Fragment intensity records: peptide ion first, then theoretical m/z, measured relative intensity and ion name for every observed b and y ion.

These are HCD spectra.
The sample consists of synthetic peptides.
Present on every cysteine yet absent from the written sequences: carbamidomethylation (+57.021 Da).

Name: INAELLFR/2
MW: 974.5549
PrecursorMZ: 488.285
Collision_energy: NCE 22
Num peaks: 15
175.119 6 y1
228.134 70 b2
299.171 19 b3
322.187 17 y2
374.721 3 y6 2+
428.214 12 b4
431.743 10 y7 2+
435.271 32 y3
541.298 5 b5
548.355 49 y4
654.382 2 b6
677.398 31 y5
748.435 100 y6
801.451 1 b7
862.478 48 y7

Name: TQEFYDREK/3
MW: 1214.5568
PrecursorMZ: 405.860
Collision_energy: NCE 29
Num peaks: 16
147.113 27 y1
216.632 12 y3 2+
230.114 52 b2
274.145 7 y4 2+
276.155 3 y2
355.677 44 y5 2+
359.156 10 b3
429.211 85 y6 2+
432.257 33 y3
493.733 100 y7 2+
535.233 3 b8 2+
547.283 60 y4
557.762 33 y8 2+
710.347 76 y5
857.415 27 y6
986.458 3 y7

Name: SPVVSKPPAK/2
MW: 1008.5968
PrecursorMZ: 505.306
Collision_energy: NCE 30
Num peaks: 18
147.113 9 y1
185.092 45 b2
218.150 3 y2
284.160 77 b3
315.203 5 y3
363.729 5 y7 2+
383.229 28 b4
412.255 64 y4
413.263 33 y8 2+
432.253 1 b9 2+
461.790 56 y9 2+
470.261 7 b5
540.350 16 y5
598.356 9 b6
627.382 92 y6
726.451 100 y7
825.519 49 y8
863.499 5 b9

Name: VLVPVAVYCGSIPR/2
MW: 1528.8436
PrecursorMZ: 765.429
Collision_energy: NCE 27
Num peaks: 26
175.119 1 y1
213.160 53 b2
272.172 11 y2
312.228 11 b3
385.256 2 y3
409.281 2 b4
426.705 1 y7 2+
472.288 1 y4
476.239 1 y8 2+
508.349 1 b5
511.758 1 y9 2+
529.309 4 y5
561.292 1 y10 2+
579.386 5 b6
609.819 100 y11 2+
659.353 18 y12 2+
678.455 2 b7
689.340 11 y6
852.403 30 y7
951.472 16 y8
1001.549 1 b9
1022.509 31 y9
1121.577 7 y10
1218.630 72 y11
1317.698 5 y12
1430.782 1 y13

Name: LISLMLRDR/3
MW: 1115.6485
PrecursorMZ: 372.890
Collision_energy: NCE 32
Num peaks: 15
175.119 30 y1
223.627 1 y3 2+
227.175 4 b2
280.169 2 y4 2+
290.146 5 y2
314.207 1 b3
345.689 6 y5 2+
402.231 9 y6 2+
445.747 100 y7 2+
446.247 41 y3
502.289 29 y8 2+
559.331 2 y4
690.372 3 y5
803.456 1 y6
890.488 1 y7